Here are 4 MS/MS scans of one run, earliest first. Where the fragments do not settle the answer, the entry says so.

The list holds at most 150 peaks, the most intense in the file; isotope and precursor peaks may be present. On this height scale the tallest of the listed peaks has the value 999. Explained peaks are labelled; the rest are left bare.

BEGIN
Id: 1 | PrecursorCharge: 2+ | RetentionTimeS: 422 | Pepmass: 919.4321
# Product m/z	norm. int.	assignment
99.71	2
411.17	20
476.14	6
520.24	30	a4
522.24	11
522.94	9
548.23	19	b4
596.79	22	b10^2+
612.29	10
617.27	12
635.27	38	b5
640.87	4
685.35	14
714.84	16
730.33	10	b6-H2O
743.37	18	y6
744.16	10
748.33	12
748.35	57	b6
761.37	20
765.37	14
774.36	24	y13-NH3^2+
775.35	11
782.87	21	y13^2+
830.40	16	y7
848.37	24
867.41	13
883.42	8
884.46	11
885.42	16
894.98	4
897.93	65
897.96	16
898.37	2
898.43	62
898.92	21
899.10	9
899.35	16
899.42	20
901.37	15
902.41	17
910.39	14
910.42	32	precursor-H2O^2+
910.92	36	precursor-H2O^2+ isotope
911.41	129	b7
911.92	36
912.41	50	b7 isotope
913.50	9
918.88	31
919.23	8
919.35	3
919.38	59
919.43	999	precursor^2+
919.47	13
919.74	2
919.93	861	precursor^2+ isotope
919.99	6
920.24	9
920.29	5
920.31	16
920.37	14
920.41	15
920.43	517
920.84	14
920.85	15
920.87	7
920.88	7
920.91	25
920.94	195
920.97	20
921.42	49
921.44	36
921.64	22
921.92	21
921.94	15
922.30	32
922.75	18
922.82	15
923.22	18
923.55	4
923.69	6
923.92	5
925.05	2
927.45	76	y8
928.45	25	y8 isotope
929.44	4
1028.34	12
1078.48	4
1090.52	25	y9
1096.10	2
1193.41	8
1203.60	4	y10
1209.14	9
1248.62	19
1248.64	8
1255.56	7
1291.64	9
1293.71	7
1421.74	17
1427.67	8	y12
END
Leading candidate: C(+57.02)LHHSIYPSPGNK(+43.01)ER
Confidence: highly likely, 85%
Other possibilities: anything else [less likely, 15%]
Intensity explained: 57%
Bond coverage: 9 of 14

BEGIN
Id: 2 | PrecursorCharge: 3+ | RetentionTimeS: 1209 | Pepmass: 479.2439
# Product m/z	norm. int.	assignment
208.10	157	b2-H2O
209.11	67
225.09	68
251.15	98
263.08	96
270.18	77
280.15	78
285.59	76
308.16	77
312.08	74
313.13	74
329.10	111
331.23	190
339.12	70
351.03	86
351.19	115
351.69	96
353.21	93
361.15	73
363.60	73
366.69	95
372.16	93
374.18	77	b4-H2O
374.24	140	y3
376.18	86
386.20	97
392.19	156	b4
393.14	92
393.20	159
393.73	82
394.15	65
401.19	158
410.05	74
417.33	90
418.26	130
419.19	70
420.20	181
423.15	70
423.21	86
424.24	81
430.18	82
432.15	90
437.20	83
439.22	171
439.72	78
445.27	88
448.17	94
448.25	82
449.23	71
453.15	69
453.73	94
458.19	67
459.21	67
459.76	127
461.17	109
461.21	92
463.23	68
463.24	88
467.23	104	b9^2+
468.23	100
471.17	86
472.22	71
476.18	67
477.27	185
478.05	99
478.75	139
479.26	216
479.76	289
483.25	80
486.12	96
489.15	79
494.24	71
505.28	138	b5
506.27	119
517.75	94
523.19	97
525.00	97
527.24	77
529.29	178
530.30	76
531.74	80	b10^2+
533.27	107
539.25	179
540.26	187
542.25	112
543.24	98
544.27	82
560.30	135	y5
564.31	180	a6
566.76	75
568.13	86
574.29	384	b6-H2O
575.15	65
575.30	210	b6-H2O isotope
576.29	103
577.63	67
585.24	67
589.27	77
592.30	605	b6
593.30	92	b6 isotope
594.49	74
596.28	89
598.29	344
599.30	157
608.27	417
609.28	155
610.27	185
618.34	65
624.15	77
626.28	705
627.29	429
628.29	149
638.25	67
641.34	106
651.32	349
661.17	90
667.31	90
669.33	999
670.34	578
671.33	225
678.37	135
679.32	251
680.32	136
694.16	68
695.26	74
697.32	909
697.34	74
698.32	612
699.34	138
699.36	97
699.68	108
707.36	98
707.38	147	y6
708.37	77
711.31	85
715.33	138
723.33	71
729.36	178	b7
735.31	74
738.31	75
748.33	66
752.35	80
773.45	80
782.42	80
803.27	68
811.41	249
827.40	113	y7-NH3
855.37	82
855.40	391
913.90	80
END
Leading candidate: QPPS(-18.01)ISHFGENIK
Confidence: less likely, 25%
Other possibilities: QPPSIS(-18.01)HFGENIK [less likely, 10%]; anything else [more likely than not, 65%]

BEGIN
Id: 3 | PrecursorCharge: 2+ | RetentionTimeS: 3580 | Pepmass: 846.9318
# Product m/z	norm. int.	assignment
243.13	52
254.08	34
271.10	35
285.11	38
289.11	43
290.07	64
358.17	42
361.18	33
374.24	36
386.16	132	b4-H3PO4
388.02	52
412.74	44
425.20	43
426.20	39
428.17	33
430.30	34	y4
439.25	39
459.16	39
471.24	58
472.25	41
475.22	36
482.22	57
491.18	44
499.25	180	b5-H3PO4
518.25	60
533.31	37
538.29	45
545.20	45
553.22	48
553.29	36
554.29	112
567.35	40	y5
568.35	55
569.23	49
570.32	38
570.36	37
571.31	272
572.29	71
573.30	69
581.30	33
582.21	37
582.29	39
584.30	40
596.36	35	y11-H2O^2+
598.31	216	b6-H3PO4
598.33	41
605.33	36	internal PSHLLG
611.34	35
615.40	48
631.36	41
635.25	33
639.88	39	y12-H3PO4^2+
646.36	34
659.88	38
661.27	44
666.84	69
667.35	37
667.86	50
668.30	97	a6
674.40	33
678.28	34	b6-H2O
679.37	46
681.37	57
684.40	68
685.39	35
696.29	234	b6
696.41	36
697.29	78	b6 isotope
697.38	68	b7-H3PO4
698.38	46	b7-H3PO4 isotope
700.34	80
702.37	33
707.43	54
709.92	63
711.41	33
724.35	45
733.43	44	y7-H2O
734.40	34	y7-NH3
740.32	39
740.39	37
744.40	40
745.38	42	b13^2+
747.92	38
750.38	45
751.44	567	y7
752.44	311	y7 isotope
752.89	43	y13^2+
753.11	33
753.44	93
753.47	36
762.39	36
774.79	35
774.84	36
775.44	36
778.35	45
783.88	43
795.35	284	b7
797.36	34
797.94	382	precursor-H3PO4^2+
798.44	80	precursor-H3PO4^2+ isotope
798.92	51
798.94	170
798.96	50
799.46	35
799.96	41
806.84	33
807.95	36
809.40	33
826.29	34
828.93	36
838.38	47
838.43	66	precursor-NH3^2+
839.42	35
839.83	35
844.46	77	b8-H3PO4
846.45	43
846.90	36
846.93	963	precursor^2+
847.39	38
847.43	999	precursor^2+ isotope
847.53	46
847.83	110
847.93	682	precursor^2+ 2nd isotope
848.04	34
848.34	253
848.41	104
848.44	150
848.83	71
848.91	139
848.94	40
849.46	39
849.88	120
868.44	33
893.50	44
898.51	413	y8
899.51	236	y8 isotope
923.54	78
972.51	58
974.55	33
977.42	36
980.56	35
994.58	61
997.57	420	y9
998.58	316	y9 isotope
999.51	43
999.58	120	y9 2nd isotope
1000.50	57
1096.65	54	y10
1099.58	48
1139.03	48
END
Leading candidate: TSQS(+79.97)LVVFPSHLLGK
Confidence: highly likely, 95%
Intensity explained: 55%
Bond coverage: 8 of 14

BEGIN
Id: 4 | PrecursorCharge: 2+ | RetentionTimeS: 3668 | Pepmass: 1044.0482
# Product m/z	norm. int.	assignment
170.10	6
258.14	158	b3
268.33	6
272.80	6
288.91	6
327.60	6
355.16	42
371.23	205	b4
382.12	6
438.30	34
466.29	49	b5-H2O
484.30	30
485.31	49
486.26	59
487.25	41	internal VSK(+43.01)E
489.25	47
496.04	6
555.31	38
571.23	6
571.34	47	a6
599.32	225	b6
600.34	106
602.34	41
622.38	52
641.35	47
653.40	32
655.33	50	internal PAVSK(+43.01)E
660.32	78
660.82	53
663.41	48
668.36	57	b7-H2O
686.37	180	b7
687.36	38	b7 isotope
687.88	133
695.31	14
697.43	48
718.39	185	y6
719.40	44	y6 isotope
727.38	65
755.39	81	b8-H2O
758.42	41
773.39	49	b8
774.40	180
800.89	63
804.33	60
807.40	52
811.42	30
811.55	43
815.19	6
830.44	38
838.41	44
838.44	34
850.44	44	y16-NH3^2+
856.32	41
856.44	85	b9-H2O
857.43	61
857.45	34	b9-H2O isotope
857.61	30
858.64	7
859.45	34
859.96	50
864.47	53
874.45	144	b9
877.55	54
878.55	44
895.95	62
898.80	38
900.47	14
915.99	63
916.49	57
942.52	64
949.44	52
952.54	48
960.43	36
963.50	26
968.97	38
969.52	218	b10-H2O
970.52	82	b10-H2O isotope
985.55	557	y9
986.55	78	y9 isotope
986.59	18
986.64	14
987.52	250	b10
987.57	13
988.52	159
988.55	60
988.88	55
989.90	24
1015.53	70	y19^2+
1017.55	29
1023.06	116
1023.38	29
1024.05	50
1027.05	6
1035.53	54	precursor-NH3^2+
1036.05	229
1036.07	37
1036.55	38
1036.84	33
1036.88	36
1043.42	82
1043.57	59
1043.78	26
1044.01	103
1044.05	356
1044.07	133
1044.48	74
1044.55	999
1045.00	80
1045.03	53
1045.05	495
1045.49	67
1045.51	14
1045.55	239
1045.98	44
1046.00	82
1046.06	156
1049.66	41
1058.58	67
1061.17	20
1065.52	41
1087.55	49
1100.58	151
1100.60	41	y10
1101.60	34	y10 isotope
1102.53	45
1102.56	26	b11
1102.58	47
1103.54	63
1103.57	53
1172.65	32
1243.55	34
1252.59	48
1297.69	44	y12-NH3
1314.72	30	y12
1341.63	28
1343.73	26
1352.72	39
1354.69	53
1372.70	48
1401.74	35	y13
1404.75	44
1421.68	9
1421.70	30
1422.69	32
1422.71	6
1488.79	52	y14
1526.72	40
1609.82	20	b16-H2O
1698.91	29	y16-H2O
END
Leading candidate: GSLLIDSSTIDPAVSK(+43.01)ELAK
Confidence: less likely, 20%
Other possibilities: GSLLIDSSTIDPAVSKELAK(+43.01) [less likely, 15%]; anything else [more likely than not, 65%]

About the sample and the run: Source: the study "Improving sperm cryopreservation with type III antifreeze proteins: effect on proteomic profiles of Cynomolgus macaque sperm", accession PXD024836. Sample conditions: organism: Macaca fascicularis; material: sperm. The digesting enzyme was trypsin. Mass spectrometer: timsTOF Pro.